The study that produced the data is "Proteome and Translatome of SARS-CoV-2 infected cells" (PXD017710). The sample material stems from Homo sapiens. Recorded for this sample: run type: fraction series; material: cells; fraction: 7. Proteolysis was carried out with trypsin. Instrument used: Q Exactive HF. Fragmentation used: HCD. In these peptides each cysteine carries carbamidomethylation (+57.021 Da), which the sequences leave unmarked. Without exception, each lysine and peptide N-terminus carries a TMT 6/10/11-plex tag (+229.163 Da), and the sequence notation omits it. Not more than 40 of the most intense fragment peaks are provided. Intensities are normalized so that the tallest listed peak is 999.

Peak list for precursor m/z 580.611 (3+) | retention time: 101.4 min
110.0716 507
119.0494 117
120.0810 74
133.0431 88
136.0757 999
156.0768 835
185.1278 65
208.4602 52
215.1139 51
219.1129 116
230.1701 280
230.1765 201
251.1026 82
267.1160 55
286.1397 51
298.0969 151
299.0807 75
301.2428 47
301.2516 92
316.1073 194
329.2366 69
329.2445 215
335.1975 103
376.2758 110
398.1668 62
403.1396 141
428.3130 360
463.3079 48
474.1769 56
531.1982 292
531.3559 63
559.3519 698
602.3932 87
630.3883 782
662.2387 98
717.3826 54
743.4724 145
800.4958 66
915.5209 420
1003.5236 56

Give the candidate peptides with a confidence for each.
VVMALGDYMGASCH
Match probability: 0.99
Other candidates: none

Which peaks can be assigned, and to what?
m/z 110.0716: imm. H
m/z 133.0431: imm. C(cam)
m/z 136.0757: imm. Y
m/z 156.0768: y1
m/z 185.1278: internal AL
m/z 230.1701: tag ion
m/z 286.1397: internal LGD
m/z 298.0969: y2-H2O
m/z 301.2428: a1
m/z 316.1073: y2
m/z 329.2366: b1
m/z 403.1396: y3
m/z 428.3130: b2
m/z 474.1769: y4
m/z 531.1982: y5
m/z 531.3559: a3
m/z 559.3519: b3
m/z 602.3932: a4
m/z 630.3883: b4
m/z 662.2387: y6
m/z 743.4724: b5
m/z 800.4958: b6
m/z 915.5209: b7

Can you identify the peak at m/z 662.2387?
m/z 662.2387, ion y6, the last 6 residues (MGASCH), charge 1+.

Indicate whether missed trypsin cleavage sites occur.
Missed sites: 0.

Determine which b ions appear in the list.
b1, b2, b3, b4, b5, b6 and b7.